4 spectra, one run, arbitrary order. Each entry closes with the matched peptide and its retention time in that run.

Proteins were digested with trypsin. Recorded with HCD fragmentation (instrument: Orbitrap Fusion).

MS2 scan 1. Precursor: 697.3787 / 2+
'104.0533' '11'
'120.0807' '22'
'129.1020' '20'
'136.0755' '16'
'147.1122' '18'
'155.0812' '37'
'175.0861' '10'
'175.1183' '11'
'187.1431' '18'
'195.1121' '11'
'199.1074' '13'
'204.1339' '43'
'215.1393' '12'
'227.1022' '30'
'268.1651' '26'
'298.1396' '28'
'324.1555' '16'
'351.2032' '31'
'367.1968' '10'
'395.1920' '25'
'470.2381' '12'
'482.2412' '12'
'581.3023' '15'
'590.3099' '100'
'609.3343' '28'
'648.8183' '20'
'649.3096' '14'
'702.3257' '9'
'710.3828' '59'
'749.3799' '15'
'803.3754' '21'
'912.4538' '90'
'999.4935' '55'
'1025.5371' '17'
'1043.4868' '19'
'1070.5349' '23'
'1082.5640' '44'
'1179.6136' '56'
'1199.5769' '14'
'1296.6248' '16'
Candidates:
* LTPGLW[+15.9949]TSAYLR, probability 90%
Explained peaks: y1+ at 175.1183, y5+ at 609.3343, y6+ at 710.3828, y7+ at 912.4538, y8+ at 1025.5371, y9+ at 1082.5640, y10+ at 1179.6136, y10++ at 590.3099, b2+ at 215.1393, y10-H2O++ at 581.3023, b4-H2O+ at 351.2032, a2+ at 187.1431, int. PG at 155.0812, int. TP at 199.1074, int. PGL at 268.1651, int. PGLW[+15.9949] at 470.2381, immonium Y at 136.0755
Retention time: 42.8 min

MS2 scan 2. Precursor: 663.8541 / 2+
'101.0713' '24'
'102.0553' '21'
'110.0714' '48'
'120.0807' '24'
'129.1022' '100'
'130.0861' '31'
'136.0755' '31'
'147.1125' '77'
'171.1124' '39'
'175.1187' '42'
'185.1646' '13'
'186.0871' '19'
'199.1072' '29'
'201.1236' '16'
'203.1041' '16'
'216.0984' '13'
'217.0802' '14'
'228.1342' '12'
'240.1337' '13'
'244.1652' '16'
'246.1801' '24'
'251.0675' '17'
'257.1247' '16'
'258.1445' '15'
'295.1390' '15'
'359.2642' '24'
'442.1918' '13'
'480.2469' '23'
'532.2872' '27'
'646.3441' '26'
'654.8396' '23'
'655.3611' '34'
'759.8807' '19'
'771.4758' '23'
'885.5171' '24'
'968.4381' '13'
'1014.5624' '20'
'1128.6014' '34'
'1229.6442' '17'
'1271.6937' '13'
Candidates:
* PTNENGGQGILVK, probability 99%
Explained peaks: y1+ at 147.1125, y2+ at 246.1801, y3+ at 359.2642, y8+ at 771.4758, y9+ at 885.5171, y10+ at 1014.5624, y11+ at 1128.6014, y12+ at 1229.6442, b2+ at 199.1072, b4+ at 442.1918, b10+ at 968.4381, y1-H2O+ at 129.1022, y1-NH3+ at 130.0861, b3-H2O+ at 295.1390, a2+ at 171.1124, prec-H2O++ at 654.8396, immonium Q at 101.0713, immonium E at 102.0553
Retention time: 35.9 min

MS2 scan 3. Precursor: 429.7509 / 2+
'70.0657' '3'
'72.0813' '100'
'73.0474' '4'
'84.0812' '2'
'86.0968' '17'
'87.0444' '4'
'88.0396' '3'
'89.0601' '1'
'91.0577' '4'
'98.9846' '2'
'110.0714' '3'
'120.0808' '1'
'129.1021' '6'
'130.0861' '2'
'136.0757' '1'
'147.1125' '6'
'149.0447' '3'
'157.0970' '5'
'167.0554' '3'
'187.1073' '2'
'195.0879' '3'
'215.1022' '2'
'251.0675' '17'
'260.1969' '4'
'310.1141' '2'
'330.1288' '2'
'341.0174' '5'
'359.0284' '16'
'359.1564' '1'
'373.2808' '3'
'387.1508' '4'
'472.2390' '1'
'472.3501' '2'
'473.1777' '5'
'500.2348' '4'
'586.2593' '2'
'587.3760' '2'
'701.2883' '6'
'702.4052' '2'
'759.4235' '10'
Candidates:
* VGDDVLLK, probability 99%
Explained peaks: y1+ at 147.1125, y2+ at 260.1969, y3+ at 373.2808, y4+ at 472.3501, y5+ at 587.3760, y6+ at 702.4052, y7+ at 759.4235, b2+ at 157.0970, b4+ at 387.1508, y1-NH3+ at 130.0861, a2+ at 129.1021, a4+ at 359.1564, int. DV-CO at 187.1073, int. DV at 215.1022, int. DDV at 330.1288, immonium V at 72.0813, immonium K-NH3 at 84.0812, immonium L/I at 86.0968, immonium D at 88.0396
Retention time: 41.7 min

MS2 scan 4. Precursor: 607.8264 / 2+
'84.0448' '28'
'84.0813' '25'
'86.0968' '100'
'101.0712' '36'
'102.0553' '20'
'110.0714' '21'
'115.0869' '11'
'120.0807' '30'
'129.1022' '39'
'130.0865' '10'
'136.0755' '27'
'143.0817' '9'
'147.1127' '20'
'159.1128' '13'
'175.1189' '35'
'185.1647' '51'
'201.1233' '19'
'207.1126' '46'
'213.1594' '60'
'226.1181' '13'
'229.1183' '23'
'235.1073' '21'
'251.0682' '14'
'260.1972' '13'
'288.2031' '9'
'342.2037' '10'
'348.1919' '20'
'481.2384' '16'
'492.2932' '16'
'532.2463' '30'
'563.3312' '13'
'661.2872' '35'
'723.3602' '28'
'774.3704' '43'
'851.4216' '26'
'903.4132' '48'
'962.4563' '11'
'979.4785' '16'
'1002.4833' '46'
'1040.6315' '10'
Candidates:
* VLVELEGDNAR, probability 99%
Explained peaks: y1+ at 175.1189, y5+ at 532.2463, y6+ at 661.2872, y7+ at 774.3704, y8+ at 903.4132, y9+ at 1002.4833, b2+ at 213.1594, a2+ at 185.1647, int. VE-CO at 201.1233, int. VE at 229.1183, int. LVE at 342.2037, immonium E-H2O at 84.0448, immonium L/I at 86.0968, immonium E at 102.0553
Retention time: 38.5 min